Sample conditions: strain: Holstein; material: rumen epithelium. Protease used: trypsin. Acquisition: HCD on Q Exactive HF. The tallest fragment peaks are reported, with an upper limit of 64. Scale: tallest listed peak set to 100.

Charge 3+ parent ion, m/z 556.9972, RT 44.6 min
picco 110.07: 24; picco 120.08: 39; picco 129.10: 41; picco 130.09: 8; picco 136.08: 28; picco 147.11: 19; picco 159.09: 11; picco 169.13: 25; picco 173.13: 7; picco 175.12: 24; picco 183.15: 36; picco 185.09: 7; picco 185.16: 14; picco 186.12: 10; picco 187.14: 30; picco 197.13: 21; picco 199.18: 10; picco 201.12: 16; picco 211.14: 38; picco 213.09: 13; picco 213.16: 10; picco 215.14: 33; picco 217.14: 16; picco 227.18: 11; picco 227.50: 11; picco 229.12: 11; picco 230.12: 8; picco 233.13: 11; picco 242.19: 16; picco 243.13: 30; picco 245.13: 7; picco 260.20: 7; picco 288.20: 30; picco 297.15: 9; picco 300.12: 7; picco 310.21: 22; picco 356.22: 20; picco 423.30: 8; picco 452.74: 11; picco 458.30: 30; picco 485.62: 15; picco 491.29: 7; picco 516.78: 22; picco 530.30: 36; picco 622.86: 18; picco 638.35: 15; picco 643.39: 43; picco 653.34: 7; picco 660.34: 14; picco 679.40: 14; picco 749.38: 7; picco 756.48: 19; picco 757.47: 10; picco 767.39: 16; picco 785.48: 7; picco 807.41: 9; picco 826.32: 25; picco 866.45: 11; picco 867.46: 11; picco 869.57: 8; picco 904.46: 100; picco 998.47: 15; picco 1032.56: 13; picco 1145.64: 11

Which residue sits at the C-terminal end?
Arginine, written R.

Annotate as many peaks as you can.
* 175.12 = y1 +R
* 660.34 = y6
* 807.41 = y7 +F
* 904.46 = y8 +P
* 452.74 = y8++
* 1032.56 = y9 +K
* 516.78 = y9++
* 1145.64 = y10 +L
* 622.86 = y11++ +V
* 679.40 = y12++ +L
* 485.62 = y13+++ +P
* 215.14 = b2 +LT
* 197.13 = b2-H2O
* 187.14 = a2
* 310.21 = PLV internal
* 423.30 = PLVL internal
* 120.08 = imm F

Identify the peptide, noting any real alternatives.
LTPLVLKPFGNSINR
Estimated probability: 99%